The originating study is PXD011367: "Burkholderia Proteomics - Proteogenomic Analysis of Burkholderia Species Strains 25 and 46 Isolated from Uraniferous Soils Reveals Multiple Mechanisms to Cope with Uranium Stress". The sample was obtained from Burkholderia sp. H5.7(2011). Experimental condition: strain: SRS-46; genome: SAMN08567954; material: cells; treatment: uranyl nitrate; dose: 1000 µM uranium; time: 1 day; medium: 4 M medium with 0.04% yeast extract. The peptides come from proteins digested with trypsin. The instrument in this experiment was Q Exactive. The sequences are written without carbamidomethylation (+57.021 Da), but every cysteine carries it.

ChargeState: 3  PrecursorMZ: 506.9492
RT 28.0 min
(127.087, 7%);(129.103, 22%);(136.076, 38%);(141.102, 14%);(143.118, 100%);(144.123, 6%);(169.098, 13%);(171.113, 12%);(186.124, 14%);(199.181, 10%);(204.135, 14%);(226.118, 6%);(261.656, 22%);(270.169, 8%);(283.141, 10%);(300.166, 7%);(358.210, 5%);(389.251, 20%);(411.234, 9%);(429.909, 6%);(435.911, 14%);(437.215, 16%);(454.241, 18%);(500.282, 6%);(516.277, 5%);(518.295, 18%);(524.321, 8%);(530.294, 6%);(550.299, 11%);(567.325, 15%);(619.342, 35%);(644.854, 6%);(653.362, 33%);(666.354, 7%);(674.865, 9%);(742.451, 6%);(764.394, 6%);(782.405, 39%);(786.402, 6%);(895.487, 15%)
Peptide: GIPANK(+43.01)IYTEGKGK
How sure: fairly high, 85%
Calculated monoisotopic mass: 1517.8202 Da | Precursor error: +3.7 ppm | Explained intensity: 69% | Measured neutral mass: 1517.826 Da | Residues whose order the peaks leave open: G1-I2, P3-K6, G11-K12, G13-K14
Peak identities:
129.103	y1-H2O
136.076	immonium Y
141.102	internal PA-CO
143.118	a2
144.123	a2+i
169.098	internal PA
171.113	b2
186.124	y2-H2O
204.135	y2
283.141	internal PAN
389.251	y4
454.241	internal PANK(+43.01)
500.282	y5-H2O
518.295	y5
567.325	internal PANK(+43.01)I
619.342	y6
666.354	y12-NH3(2+)
674.865	y12(2+)
764.394	y7-H2O
782.405	y7
895.487	y8